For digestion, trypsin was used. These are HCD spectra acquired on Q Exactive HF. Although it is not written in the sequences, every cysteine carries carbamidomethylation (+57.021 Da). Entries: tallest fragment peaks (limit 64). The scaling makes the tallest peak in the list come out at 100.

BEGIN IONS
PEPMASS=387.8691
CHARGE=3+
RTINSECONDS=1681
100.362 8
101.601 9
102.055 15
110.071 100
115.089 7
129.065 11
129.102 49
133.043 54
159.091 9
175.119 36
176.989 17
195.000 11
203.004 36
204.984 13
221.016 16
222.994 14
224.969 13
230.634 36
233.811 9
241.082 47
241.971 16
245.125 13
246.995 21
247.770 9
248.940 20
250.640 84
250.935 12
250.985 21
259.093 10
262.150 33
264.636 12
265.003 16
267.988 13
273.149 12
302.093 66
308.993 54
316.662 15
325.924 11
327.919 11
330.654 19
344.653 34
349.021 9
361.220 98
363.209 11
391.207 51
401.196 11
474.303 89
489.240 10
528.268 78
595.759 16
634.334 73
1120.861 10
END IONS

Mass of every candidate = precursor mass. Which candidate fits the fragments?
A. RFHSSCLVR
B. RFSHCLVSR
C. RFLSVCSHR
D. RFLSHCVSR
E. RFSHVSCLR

Candidate B, RFSHCLVSR.

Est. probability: 0.99
Fragment assignments: 110.071 Imm-H; 133.043 Imm-C(cam); 175.119 y1; 245.125 y2-NH3; 262.150 y2; 264.636 b4++; 344.653 b5++; 361.220 y3; 363.209 a3; 391.207 b3; 401.196 b6++; 474.303 y4; 528.268 b4; 634.334 y5